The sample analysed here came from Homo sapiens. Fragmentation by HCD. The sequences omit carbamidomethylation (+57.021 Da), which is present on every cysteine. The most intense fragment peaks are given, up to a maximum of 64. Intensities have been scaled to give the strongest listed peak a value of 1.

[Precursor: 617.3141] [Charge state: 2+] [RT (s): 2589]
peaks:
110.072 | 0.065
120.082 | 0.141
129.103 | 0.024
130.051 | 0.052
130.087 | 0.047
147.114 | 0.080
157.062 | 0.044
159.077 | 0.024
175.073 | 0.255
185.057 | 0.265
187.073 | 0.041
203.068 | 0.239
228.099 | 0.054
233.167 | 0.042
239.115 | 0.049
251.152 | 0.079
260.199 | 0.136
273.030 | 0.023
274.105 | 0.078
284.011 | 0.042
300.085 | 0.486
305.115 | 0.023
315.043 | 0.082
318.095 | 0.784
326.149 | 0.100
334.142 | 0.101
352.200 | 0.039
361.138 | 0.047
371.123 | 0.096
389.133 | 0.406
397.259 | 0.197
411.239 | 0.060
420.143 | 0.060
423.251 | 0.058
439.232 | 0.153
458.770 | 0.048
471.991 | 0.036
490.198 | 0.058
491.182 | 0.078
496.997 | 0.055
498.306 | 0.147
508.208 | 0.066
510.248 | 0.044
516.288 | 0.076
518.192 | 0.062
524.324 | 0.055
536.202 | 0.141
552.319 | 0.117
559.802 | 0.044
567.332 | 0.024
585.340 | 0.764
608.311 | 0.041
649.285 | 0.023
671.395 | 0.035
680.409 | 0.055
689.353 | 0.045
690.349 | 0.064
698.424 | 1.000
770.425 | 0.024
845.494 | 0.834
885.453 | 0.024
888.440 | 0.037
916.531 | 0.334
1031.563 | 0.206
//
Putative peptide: N(+0.98)SDAFLSTHLK - 0.99
Elemental formula: C54H84N14O19; Monoisotopic mass: 1232.6037 Da; Mass error: +8.0 ppm; Share of listed intensity explained: 87%; Bonds covered: 10 of 10; Organism: Homo sapiens; Order not fixed by the main ion series: none
Peak annotations:
110.072  imm H
120.082  imm F
129.103  y1-18
130.087  y1-17
147.114  y1
159.077  internal-DA-28
175.073  a2
185.057  b2-18
187.073  internal-DA
203.068  b2
239.115  internal-TH
251.152  internal-HL
260.199  y2
274.105  internal-SDA
300.085  b3-18
318.095  b3
326.149  internal-STH
334.142  internal-DAF
352.200  internal-THL
361.138  a4
371.123  b4-18
389.133  b4
397.259  y3
423.251  y7^2
439.232  internal-LSTH
458.770  y8^2
498.306  y4
508.208  a5
516.288  y9^2
518.192  b5-18
536.202  b5
559.802  y10^2
567.332  y5-18
585.340  y5
608.311  parent-18^2
649.285  b6
680.409  y6-18
698.424  y6
845.494  y7
916.531  y8
1031.563  y9